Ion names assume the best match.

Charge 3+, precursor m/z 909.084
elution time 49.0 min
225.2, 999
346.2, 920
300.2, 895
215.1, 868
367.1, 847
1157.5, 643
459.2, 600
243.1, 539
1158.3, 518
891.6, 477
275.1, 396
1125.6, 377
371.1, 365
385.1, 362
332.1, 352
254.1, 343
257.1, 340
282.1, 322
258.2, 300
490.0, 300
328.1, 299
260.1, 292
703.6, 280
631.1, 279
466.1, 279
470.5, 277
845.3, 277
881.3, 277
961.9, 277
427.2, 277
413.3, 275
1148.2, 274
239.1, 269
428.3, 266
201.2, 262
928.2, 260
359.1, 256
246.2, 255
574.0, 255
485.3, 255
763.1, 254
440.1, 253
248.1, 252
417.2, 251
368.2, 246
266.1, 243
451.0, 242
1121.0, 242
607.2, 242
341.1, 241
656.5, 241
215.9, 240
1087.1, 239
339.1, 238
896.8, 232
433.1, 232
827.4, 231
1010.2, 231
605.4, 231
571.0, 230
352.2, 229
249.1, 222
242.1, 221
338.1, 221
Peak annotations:
a2+	215.1
b2-H2O+	225.2
b2+	243.1
y2+	246.2
b3-H2O+	282.1
b3+	300.2
y3-H2O+	341.1
y3+	359.1
b4+	413.3
b5-H2O+	466.1
y4+	490.0
y15++	928.2
y8+	1010.2
y20++	1157.5
Suggested sequence: ELGIAANAMEALC[Carbamidomethyl]DQKDEM[Oxidation]EMIAR
Probability correct: 0.70
Other possibilities: ELGIAANAM[Oxidation]EALC[Carbamidomethyl]DQKDEMEMIAR, 0.10; ELGIAANAMEALC[Carbamidomethyl]DQKDEMEM[Oxidation]IAR, 0.10
Localization is not certain.
Protein match: Glutamine--fructose-6-phosphate aminotransferase [isomerizing] (glmS, P0CI73); Residues: 431-454; Species: Bacillus subtilis

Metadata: The sample was sourced from Bacillus subtilis subsp. subtilis NCIB 3610 = ATCC 6051 = DSM 10. The proteins were cleaved with trypsin. Precursors were fragmented using HCD. Expect fragment mass errors of up to 0.5 m/z.